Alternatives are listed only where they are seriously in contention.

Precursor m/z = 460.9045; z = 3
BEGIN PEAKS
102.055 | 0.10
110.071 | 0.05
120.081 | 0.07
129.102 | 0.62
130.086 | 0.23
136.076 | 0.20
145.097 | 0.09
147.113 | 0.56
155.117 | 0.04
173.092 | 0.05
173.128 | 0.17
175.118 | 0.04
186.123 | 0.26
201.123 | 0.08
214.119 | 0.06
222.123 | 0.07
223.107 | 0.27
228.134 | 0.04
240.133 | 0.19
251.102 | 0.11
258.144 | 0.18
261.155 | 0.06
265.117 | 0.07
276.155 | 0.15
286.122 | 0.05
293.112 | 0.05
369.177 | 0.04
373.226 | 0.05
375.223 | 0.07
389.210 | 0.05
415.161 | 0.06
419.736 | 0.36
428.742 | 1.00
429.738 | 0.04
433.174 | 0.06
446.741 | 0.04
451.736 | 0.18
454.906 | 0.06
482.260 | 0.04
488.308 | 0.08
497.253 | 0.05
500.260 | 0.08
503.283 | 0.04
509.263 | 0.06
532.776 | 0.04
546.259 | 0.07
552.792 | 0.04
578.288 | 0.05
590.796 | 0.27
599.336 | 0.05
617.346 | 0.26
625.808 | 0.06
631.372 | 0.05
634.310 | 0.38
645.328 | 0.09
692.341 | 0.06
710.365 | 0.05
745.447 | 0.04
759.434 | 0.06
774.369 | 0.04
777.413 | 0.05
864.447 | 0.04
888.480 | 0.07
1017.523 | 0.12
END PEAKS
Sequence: LSYEEQKELNK, probability 99%
PTMs: none
Chemical formula: C60H97N15O22
Precursor mass error: -1.1 ppm
Bonds covered: 9 of 10
Neutral mass: 1379.692 Da
Stretches of unproven order: E8-L9
Marked peaks: 102.055 -> imm. E | 129.102 -> y1-H2O | 130.086 -> y1-NH3 | 136.076 -> imm. Y | 147.113 -> y1 | 173.128 -> a2 | 201.123 -> b2 | 261.155 -> y2 | 454.906 -> precursor-H2O^3 | 500.260 -> y8-H2O^2 | 503.283 -> y4 | 509.263 -> y8^2 | 590.796 -> y9^2 | 631.372 -> y5 | 634.310 -> y10^2 | 759.434 -> y6 | 888.480 -> y7 | 1017.523 -> y8

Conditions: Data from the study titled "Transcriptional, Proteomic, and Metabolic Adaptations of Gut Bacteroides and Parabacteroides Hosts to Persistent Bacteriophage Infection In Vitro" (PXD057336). Digestion protease: trypsin. Spectra from Orbitrap Exploris 480, fragmentation method HCD.